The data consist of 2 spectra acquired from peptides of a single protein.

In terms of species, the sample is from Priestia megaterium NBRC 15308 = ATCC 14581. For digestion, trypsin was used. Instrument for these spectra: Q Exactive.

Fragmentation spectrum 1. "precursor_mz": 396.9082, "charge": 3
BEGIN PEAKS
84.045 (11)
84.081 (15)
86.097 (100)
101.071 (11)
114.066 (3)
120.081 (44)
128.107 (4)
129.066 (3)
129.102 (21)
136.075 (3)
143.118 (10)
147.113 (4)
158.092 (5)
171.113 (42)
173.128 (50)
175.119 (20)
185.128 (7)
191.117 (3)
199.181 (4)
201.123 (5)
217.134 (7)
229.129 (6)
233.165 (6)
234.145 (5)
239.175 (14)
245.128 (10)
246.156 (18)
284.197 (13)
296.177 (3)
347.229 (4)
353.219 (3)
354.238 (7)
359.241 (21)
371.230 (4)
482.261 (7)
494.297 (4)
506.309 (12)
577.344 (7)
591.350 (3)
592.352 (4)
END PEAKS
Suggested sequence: IKELQAFIAR
Estimated probability: 99%
Fragment assignments:
ion	m/z
imm. E-H2O	84.045
imm. K-NH3	84.081
imm. L/I	86.097
imm. Q	101.071
imm. F	120.081
y1-NH3	158.092
y1	175.119
IA internal	185.128
y2-NH3	229.129
b4-NH3^2+	234.145
y2	246.156
b3-H2O	353.219
y3	359.241
b3	371.230
y4	506.309
y5	577.344

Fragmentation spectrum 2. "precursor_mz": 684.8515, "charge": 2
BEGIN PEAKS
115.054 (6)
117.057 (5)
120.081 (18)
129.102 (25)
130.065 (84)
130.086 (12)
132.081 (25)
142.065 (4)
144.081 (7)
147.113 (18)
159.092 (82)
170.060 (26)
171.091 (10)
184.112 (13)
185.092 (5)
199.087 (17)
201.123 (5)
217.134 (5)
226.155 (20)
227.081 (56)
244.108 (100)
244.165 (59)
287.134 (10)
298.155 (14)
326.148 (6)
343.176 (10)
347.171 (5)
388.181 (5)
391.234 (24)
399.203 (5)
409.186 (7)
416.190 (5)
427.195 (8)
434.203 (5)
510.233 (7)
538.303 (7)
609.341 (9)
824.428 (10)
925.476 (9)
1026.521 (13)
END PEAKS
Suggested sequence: WGVTTSQAFFPK
Estimated probability: 99%
Fragment assignments:
ion	m/z
imm. F	120.081
y1-H2O	129.102
y1-NH3	130.086
y1	147.113
imm. W	159.092
VT internal	201.123
y2-H2O	226.155
b2	244.108
y2	244.165
SQA internal	287.134
b3	343.176
QAF internal	347.171
TSQA internal	388.181
y3	391.234
SQAF internal	434.203
y4	538.303
y5	609.341
y7	824.428
y8	925.476
y9	1026.521

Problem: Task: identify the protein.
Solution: ABC transporter family protein (BG04_4584, A0A0B6AFS4).

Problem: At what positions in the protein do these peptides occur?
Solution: IKELQAFIAR (262-271), WGVTTSQAFFPK (378-389).

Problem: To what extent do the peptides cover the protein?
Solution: Sequence coverage is 4% (22 of 539 residues).